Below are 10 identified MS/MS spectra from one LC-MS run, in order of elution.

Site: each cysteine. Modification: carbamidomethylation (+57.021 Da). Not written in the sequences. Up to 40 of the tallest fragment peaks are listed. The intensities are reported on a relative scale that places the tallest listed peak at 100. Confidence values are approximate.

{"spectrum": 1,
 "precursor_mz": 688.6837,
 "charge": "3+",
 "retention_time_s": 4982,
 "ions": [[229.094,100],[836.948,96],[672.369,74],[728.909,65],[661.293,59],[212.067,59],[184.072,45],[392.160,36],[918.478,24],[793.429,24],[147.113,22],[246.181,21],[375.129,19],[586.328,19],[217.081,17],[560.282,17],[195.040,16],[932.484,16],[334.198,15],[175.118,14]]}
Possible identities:
#1 NNYSEITASGLRPTGQEVK [90%]
Mass error: +0.4 ppm
Bond coverage: 8 of 18
Fragment matches: 147.11 -> y1+; 246.18 -> y2+; 586.33 -> y11++; 672.37 -> y13++; 728.91 -> y14++; 793.43 -> y15++; 836.95 -> y16++; 918.48 -> y17++; 229.09 -> b2+; 392.16 -> b3+; 212.07 -> b2-NH3+; 375.13 -> b3-NH3+; 217.08 -> SE internal

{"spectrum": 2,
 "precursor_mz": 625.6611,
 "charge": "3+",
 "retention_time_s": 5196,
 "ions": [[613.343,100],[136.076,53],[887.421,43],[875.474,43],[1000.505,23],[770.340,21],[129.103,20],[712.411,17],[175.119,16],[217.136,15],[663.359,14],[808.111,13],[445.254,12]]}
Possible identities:
#1 DRTGADATVIYVPAAGAAR [90%]
Mass error: -1.7 ppm
Bond coverage: 6 of 18
Fragment matches: 175.12 -> y1+; 445.25 -> y5+; 613.34 -> y7+; 712.41 -> y8+; 875.47 -> y9+; 887.42 -> b9+; 1000.51 -> b10+; 770.34 -> b8-H2O+; 136.08 -> imm. Y

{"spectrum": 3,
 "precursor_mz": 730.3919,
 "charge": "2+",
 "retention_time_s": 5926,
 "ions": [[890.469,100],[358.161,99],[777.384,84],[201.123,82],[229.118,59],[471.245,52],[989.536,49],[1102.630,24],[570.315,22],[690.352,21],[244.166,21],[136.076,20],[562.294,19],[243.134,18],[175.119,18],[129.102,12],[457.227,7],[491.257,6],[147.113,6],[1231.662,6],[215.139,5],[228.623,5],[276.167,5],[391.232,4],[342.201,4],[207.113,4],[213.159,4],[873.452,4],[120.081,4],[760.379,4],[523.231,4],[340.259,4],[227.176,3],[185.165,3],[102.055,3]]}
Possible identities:
#1 DIELVISQANTTR [99%]
Mass error: +1.0 ppm
Bond coverage: 10 of 12
Fragment matches: 175.12 -> y1+; 276.17 -> y2+; 491.26 -> y4+; 562.29 -> y5+; 690.35 -> y6+; 777.38 -> y7+; 890.47 -> y8+; 989.54 -> y9+; 1102.63 -> y10+; 1231.66 -> y11+; 229.12 -> b2+; 358.16 -> b3+; 471.25 -> b4+; 570.32 -> b5+; 201.12 -> a2+; 185.17 -> LV-CO internal; 213.16 -> LV internal; 215.14 -> IE-CO internal; 243.13 -> IE internal; 342.20 -> ELV internal; 102.06 -> imm. E

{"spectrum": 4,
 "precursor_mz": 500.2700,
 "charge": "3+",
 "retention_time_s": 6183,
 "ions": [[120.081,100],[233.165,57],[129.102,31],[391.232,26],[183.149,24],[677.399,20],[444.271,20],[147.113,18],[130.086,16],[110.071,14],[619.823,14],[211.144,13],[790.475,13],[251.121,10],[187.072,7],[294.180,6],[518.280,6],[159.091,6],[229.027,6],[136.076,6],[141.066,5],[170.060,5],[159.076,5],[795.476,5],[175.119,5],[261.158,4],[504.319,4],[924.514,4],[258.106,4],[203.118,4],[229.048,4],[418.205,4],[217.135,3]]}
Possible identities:
#1 FIGEQEYKLPFK [99%]
Mass error: +0.9 ppm
Bond coverage: 7 of 11
Fragment matches: 147.11 -> y1+; 294.18 -> y2+; 391.23 -> y3+; 504.32 -> y4+; 795.48 -> y6+; 924.51 -> y7+; 619.82 -> y10++; 261.16 -> b2+; 129.10 -> y1-H2O+; 130.09 -> y1-NH3+; 518.28 -> y8-NH3++; 233.17 -> a2+; 159.08 -> GE-CO internal; 183.15 -> LP-CO internal; 187.07 -> GE internal; 211.14 -> LP internal; 258.11 -> EQ internal; 120.08 -> imm. F; 136.08 -> imm. Y

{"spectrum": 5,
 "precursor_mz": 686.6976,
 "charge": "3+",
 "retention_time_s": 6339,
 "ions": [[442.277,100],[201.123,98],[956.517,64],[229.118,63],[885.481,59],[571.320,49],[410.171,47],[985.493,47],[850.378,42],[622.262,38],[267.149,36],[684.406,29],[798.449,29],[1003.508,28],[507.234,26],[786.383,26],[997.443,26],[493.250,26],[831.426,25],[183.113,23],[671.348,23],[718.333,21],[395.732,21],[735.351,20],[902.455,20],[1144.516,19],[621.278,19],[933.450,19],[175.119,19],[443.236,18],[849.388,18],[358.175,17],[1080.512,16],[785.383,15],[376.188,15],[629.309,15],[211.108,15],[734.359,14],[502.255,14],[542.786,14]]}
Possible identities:
#1 KSANDTTLATVASNLEPIGR [99%]
Mass error: -2.1 ppm
Bond coverage: 11 of 19
Fragment matches: 175.12 -> y1+; 442.28 -> y4+; 571.32 -> y5+; 684.41 -> y6+; 798.45 -> y7+; 885.48 -> y8+; 956.52 -> y9+; 718.33 -> b7+; 831.43 -> b8+; 902.46 -> b9+; 1003.51 -> b10+; 502.26 -> b10++; 985.49 -> b10-H2O+; 493.25 -> b10-H2O++; 542.79 -> b11-H2O++; 183.11 -> TV-H2O internal; 201.12 -> TV internal

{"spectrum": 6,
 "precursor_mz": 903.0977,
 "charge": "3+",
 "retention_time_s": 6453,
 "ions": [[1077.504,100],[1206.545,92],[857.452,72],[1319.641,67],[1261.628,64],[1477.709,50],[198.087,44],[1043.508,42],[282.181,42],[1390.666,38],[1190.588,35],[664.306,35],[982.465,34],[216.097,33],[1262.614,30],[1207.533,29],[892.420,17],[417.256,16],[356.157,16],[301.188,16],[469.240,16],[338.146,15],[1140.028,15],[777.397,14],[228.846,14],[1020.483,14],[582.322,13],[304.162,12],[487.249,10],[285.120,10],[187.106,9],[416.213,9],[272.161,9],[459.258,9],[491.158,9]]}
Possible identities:
#1 VSIMNAQCQSDLVAFGEPVEDKNR [90%]
Mass error: -1.1 ppm
Bond coverage: 7 of 23
Fragment matches: 417.26 -> y3+; 857.45 -> y7+; 1043.51 -> y9+; 1190.59 -> y10+; 1261.63 -> y11+; 982.47 -> y17++; 187.11 -> b2+; 282.18 -> b3-H2O+; 491.16 -> CQSD internal

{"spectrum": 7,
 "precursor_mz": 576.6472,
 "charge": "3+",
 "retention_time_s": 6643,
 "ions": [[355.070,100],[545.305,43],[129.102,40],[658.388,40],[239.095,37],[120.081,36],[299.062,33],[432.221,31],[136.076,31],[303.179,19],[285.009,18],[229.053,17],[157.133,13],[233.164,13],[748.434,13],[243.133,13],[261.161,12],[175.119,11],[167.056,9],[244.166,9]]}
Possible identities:
#1 GKELINDATQLLEQR [90%]
Mass error: -0.9 ppm
Bond coverage: 5 of 14
Fragment matches: 175.12 -> y1+; 303.18 -> y2+; 432.22 -> y3+; 545.31 -> y4+; 658.39 -> y5+

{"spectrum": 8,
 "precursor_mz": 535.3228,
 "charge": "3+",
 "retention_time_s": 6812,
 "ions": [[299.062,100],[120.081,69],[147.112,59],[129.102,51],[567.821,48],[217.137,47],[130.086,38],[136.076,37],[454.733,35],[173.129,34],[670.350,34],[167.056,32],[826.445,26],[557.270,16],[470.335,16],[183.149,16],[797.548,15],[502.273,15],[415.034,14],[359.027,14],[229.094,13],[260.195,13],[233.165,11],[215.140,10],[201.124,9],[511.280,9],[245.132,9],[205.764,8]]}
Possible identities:
#1 REAAELHTLLPLLK [99%]
Mass error: +0.5 ppm
Bond coverage: 8 of 13
Fragment matches: 147.11 -> y1+; 260.20 -> y2+; 470.34 -> y4+; 797.55 -> y7+; 557.27 -> b5+; 670.35 -> b6+; 454.73 -> b8++; 511.28 -> b9++; 567.82 -> b10++; 129.10 -> y1-H2O+; 130.09 -> y1-NH3+; 502.27 -> b9-H2O++

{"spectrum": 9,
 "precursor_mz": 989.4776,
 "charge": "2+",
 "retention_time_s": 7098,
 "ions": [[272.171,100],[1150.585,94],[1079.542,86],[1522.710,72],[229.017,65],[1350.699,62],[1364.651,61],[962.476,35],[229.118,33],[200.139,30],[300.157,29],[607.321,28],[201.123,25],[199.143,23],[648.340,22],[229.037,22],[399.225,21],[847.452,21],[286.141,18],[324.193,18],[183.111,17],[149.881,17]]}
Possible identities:
#1 VVEQGTSSEVDFEWIPR [90%]
Mass error: -3.7 ppm
Bond coverage: 6 of 16
Fragment matches: 272.17 -> y2+; 847.45 -> y6+; 962.48 -> y7+; 1364.65 -> y11+; 1522.71 -> y13+; 199.14 -> b2+
Looks chimeric with: EVLGEVSLASSVAQFNQAK, 2+, precursor 989.02. Ions: 229.12 -> b2+; 399.23 -> b4+; 607.32 -> y5+; 1079.54 -> y10+; 1150.59 -> y11+; 1350.70 -> y13+

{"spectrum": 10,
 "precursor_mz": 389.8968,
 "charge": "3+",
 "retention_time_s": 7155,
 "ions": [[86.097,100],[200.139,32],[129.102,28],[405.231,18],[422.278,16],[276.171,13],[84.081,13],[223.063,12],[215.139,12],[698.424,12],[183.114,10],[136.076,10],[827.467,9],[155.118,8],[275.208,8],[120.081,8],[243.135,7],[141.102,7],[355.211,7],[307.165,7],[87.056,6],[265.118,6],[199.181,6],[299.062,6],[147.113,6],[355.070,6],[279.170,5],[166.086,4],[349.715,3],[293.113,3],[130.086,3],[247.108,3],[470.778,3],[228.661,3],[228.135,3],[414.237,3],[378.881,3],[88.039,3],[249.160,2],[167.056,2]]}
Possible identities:
#1 NLIEYIFKK [99%]
Mass error: -1.2 ppm
Bond coverage: 6 of 8
Fragment matches: 147.11 -> y1+; 275.21 -> y2+; 422.28 -> y3+; 698.42 -> y5+; 349.72 -> y5++; 827.47 -> y6+; 414.24 -> y6++; 470.78 -> y7++; 228.14 -> b2+; 129.10 -> y1-H2O+; 130.09 -> y1-NH3+; 405.23 -> y6-H2O++; 87.06 -> a1+; 200.14 -> a2+; 215.14 -> IE-CO internal; 243.14 -> IE internal; 265.12 -> EY-CO internal; 276.17 -> FK internal; 293.11 -> EY internal; 84.08 -> imm. K-NH3; 86.10 -> imm. L/I; 120.08 -> imm. F; 136.08 -> imm. Y

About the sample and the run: Species sampled: Caenorhabditis elegans. The study asks how C. elegans encodes a learned salt concentration, and seeks neuronal targets of the kinase PKC-1. Neuron-specific proteins were biotinylated by pan-neuronal TurboID and enriched with streptavidin. Total and phosphopeptide profiles were then compared between pkc-1 loss-of-function mutants and worms expressing gain-of-function pkc-1 pan-neuronally, in triplicate. Young adult worms sonicated in PTS buffer; biotinylated proteins enriched on streptavidin agarose; reduced, alkylated, trypsin digested, detergent removed, C18 desalted. Recorded for this sample: material: whole animals, neuronal proteins labelled by TurboID; genotype: pan-neuronal pkc-1(A160E) gain of function; pan-neuronal TurboID; time: young adult; extract: streptavidin-enriched proteins, total peptides. The digesting enzyme was trypsin. Peptides were fragmented with HCD and the spectra were recorded on Q Exactive HF.